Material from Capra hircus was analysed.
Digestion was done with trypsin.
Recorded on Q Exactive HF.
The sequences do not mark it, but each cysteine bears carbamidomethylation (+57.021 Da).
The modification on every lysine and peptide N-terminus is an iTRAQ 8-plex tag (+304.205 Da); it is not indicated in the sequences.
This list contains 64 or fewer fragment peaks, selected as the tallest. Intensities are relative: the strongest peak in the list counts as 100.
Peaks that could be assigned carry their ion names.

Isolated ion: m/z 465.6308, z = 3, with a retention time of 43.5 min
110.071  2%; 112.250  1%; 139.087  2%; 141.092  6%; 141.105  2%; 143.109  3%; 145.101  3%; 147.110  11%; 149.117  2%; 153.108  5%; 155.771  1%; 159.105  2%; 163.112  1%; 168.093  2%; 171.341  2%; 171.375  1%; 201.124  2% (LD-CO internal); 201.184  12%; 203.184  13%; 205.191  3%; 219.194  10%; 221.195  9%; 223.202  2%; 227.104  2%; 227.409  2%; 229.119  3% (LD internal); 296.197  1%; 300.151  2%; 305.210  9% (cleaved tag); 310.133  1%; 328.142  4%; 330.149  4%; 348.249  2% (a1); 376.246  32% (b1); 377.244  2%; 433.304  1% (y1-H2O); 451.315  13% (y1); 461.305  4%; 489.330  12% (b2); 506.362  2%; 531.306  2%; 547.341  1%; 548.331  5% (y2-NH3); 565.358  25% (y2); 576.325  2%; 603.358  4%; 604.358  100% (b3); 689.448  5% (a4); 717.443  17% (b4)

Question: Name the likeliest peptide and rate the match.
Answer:
* ALDLINK - very strong